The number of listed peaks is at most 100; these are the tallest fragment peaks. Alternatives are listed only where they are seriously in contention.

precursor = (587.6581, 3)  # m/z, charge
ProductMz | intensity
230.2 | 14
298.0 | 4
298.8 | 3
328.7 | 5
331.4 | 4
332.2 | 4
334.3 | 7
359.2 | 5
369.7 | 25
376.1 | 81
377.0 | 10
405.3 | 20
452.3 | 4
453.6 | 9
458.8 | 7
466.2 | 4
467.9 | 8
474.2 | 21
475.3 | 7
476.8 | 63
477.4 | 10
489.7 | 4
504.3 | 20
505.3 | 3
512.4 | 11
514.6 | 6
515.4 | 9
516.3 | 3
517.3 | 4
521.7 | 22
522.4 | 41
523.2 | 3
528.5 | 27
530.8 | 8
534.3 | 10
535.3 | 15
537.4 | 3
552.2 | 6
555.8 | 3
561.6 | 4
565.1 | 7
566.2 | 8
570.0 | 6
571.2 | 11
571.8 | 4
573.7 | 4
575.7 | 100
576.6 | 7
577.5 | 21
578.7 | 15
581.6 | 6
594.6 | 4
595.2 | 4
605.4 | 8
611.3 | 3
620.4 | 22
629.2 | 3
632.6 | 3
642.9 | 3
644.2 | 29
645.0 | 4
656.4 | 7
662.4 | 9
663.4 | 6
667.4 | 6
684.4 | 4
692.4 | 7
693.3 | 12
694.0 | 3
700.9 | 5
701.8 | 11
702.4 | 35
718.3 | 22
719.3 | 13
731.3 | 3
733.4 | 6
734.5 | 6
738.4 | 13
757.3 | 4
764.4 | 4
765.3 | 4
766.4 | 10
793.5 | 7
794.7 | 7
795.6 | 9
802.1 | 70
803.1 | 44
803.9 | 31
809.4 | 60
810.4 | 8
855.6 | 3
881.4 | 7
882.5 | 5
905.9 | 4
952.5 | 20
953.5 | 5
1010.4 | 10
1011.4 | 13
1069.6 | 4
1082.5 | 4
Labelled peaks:
376.1 y1 +K(tmt)
504.3 y2 +Q
605.4 y3 +T
692.4 y4 +S
952.5 y6 +PY
476.8 y6(2+)
512.4 y7(2+) +A
667.4 b5
738.4 b6 +A
369.7 b6(2+)
809.4 b7 +A
405.3 b7(2+)
1069.6 b9 +PY
535.3 b9(2+)
693.3 b12(2+) +STQ
467.9 y6-18(2+)
620.4 b11-18(2+)
377.0 y1 iso1
505.3 y2 iso1
810.4 b7 iso1
953.5 y6 iso1
Call: (tmt)-GPDPAAAPYSTQK(tmt) (prob. 99%)
Molecular formula: C73[13C]8H127N17[15N]2O24
Theoretical neutral mass: 1759.9510 Da
Precursor error: +0.8 ppm
Share of listed intensity explained: 33%
Bond coverage: 7 of 12
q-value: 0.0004
Protein: Protein ITPRID2 (ITPRID2, P28290)
Organism: Homo sapiens
Observed mass: 1759.952 Da

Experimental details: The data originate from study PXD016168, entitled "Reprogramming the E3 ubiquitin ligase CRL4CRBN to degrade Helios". The biological material was derived from Homo sapiens. The sample: run type: fraction series; strain: Jurkat; material: cells; health: T-cell acute lymphoblastic leukemia cell line; time: 4 hours; tmt channels: vehicle (DMSO) x3, ALV1 1 µM, ALV2 1 µM; fraction: 4. The digesting enzyme was trypsin. Mass spectrometer Orbitrap Fusion Lumos, fragmentation CID. The fragment scans are low resolution (about ±0.5 m/z).